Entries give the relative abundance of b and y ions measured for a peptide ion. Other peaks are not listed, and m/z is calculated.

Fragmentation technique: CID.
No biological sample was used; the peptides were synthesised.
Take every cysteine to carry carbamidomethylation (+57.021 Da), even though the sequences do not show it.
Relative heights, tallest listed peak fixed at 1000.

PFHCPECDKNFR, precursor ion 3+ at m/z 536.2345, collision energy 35
175.119/12 "y1"
245.128/53 "b2"
282.666/28 "y4++"
320.139/3 "b5++"
322.187/17 "y2"
340.180/14 "y5++"
382.187/61 "b3"
384.660/24 "b6++"
420.195/88 "y6++"
436.230/159 "y3"
464.676/17 "b7++"
484.716/37 "y7++"
522.189/45 "b8++"
542.218/21 "b4"
564.325/66 "y4"
586.237/14 "b9++"
613.258/310 "y9++"
639.271/6 "b5"
643.258/21 "b10++"
679.352/47 "y5"
681.788/1000 "y10++"
716.792/22 "b11++"
755.322/184 "y11++"
768.313/28 "b6"
839.383/48 "y6"
928.344/5 "b7"
968.425/7 "y7"
1043.371/16 "b8"
1065.478/98 "y8"
1171.466/1 "b9"
1225.509/13 "y9"
1362.568/1 "y10"

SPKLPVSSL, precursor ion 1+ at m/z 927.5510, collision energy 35
306.166/16 "y3"
313.187/58 "b3"
405.234/2 "y4"
426.271/614 "b4"
502.287/706 "y5"
523.324/26 "b5"
615.371/309 "y6"
622.392/280 "b6"
709.424/201 "b7"
743.466/1000 "y7"
796.456/305 "b8"
840.519/36 "y8"

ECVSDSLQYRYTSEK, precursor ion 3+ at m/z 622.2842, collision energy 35
182.097/1 "y3++"
232.621/1 "y4++"
276.155/3 "y2"
290.081/12 "b2"
314.153/1 "y5++"
363.187/3 "y3"
389.149/6 "b3"
392.203/10 "y6++"
464.235/5 "y4"
473.735/27 "y7++"
476.181/4 "b4"
537.764/59 "y8++"
591.208/10 "b5"
594.306/62 "y9++"
627.298/4 "y5"
637.822/101 "y10++"
678.240/2 "b6"
695.336/234 "y11++"
701.309/2 "b11++"
738.852/1000 "y12++"
751.833/1 "b12++"
783.400/2 "y6"
788.386/395 "y13++"
791.324/5 "b7"
795.349/2 "b13++"
859.870/8 "b14++"
868.401/7 "y14++"
919.383/1 "b8"
946.463/1 "y7"
1074.521/1 "y8"
1238.547/1 "b10"
1274.638/1 "y10"
1389.664/1 "y11"
1502.658/1 "b12"